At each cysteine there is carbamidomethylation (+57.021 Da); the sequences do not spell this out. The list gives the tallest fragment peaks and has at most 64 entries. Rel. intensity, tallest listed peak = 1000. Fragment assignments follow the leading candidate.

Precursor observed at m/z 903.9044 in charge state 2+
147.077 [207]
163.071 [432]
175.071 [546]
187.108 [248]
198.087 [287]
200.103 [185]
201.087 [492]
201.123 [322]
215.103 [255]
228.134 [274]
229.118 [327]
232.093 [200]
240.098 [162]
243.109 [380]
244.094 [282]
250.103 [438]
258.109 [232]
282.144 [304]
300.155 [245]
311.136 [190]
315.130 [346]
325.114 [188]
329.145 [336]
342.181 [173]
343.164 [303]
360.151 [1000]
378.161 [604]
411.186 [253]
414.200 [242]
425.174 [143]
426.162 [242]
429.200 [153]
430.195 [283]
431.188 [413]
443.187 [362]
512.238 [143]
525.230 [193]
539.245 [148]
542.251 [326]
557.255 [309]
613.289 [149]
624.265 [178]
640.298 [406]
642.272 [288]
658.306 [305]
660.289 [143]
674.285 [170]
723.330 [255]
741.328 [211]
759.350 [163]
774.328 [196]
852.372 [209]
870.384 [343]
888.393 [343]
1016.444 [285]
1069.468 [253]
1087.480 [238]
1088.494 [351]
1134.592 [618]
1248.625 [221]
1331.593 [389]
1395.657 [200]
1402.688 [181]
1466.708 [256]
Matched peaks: 163.071 -> y2 +SG; 250.103 -> y3 +S; 378.161 -> y4 +Q; 229.118 -> b2 +EV; 300.155 -> b3 +A; 429.200 -> b4 +E; 557.255 -> b5 +Q; 658.306 -> b6 +T; 759.350 -> b7 +T; 888.393 -> b8 +E; 1016.444 -> b9 +Q; 1087.480 -> b10 +A; 232.093 -> y3-H2O; 360.151 -> y4-H2O; 774.328 -> y8-NH3; 282.144 -> b3-H2O; 411.186 -> b4-H2O; 539.245 -> b5-H2O; 640.298 -> b6-H2O; 870.384 -> b8-H2O; 1069.468 -> b10-H2O; 201.123 -> a2; 147.077 -> SS-CO internal; 175.071 -> SS internal; 187.108 -> DV-CO internal; 200.103 -> QA internal; 201.087 -> AE internal; 215.103 -> DV internal; 228.134 -> VQ internal; 240.098 -> EQ-H2O internal; 244.094 -> QD internal; 258.109 -> EQ internal; 311.136 -> AEQ-H2O internal; 315.130 -> AQD internal; 329.145 -> AEQ internal; 414.200 -> AQDV internal; 430.195 -> AEQT internal; 443.187 -> QAQD internal
Possible sequences:
* EVAEQTTEQAQDVQSSG [0.99]
Calculated mass: 1805.7915 Da | Intensity explained: 64% | Backbone bonds with an ion: 12 of 16 | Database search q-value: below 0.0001 | Protein match: tRNA (guanine(9)-N1)-methyltransferase (SMACR_03670, A0A8S8ZWC6) | Protein positions: 454-470

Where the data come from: The sample derives from Sordaria macrospora. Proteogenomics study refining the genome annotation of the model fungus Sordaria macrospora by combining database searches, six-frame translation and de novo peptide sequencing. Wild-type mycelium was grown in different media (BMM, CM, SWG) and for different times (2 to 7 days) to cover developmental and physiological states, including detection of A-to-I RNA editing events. Experimental condition: strain: R19027 (wild type); genotype: wild type; genome: PRJNA391581; material: mycelium; time: 7 days; medium: BMM liquid medium; method: trypsin digestion, pH 8. Proteins were digested with trypsin.